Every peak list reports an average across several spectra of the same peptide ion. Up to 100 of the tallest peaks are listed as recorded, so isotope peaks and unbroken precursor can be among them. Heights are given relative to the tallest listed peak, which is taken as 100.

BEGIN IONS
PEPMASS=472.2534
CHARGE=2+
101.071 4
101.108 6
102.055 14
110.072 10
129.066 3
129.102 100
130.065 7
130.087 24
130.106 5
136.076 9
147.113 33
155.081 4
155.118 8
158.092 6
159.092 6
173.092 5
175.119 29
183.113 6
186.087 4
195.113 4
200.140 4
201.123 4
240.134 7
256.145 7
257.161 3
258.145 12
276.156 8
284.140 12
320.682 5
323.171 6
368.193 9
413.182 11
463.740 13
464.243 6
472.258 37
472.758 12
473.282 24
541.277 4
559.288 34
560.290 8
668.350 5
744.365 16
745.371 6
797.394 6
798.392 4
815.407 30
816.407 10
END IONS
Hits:
- KAGQPWEK (0.99)
Bonds covered: 6 of 7 | From protein: Oxaloacetate tautomerase YcgM (ycgM, P76004) | Position in protein: 113-120 | Taxon: Escherichia coli | Order not shown by the fragments: P5-W6
Fragment ions:
* 129.102 = y1-H2O
* 472.258 = precursor^2
* 559.288 = y4
* 147.113 = y1
* 815.407 = y7
* 130.087 = y1-NH3
* 744.365 = y6
* 102.055 = Imm-E
* 463.740 = precursor-NH3^2
* 258.145 = y2-H2O
* 472.758 = precursor^2 13C
* 284.140 = internal PW
* 413.182 = internal PWE
* 816.407 = y7 13C
* 368.193 = b4-NH3
* 276.156 = y2
* 560.290 = y4 13C
* 240.134 = b3-NH3
* 256.145 = internal PW-CO
* 745.371 = y6 13C
* 158.092 = internal GQ-CO
* 183.113 = b2-NH3
* 797.394 = b7
* 464.243 = precursor-NH3^2 13C
* 101.108 = a1
* 159.092 = Imm-W
* 130.106 = y1-H2O 13C
* 668.350 = b6
* 186.087 = internal GQ
* 200.140 = b2
* 101.071 = Imm-Q
* 798.392 = b7 13C
* 541.277 = y4-H2O
* 129.066 = internal AG
* 257.161 = b3

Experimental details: The sample material stems from Escherichia coli. Precursors were fragmented using HCD.